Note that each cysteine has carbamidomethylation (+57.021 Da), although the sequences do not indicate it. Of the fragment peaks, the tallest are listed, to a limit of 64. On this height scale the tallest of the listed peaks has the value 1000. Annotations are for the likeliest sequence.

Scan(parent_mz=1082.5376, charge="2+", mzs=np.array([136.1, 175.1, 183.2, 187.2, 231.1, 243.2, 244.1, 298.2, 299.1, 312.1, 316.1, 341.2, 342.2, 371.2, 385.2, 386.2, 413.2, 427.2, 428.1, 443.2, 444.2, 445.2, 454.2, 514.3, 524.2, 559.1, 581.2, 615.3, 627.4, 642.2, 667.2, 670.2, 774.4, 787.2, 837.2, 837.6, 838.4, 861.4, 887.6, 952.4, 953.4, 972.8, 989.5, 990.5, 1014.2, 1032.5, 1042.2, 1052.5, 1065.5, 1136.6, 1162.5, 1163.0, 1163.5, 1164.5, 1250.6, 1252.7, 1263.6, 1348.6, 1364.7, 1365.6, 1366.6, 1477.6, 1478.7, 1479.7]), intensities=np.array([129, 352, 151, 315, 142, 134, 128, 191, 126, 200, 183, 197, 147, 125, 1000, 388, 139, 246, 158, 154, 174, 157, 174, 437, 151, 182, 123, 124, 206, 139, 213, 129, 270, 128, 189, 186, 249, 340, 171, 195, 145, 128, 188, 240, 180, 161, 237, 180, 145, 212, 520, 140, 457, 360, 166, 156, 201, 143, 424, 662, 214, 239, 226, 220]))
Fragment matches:
y1: 175.1
a2: 187.2
b3-H2O: 298.2
b3: 316.1
y3: 385.2
b4-H2O: 427.2
b4: 445.2
y4: 514.3
b5: 559.1
y5: 627.4
b6-NH3: 670.2
y6: 774.4
y7: 861.4
y8: 989.5
y9: 1136.6
y10: 1250.6
y11: 1364.7
Candidates, best first: {"DVTENQINNFQSFLEPLR": "99%"}
Mods: none
Elemental formula: C95H146N26O32
Monoisotopic mass: 2163.0596 Da
Error: +0.5 ppm
Share of listed intensity explained: 34%
Bonds covered: 13 of 17
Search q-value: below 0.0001
From protein: Glutathione S-transferase-like (Tery_4017, Q10XI9)
Organism: Trichodesmium erythraeum
Order taken from the database: D1-T3, Q6-I7, P16-L17

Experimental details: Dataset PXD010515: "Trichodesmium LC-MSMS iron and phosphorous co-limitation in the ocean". The sample material stems from Trichodesmium erythraeum IMS101. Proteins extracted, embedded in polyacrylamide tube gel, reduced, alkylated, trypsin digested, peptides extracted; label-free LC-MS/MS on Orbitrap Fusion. Experimental condition: strain: IMS101. Peptides were generated by digestion with trypsin. Tandem mass spectra were obtained on Orbitrap Fusion. The fragment scans are low resolution (about ±0.5 m/z).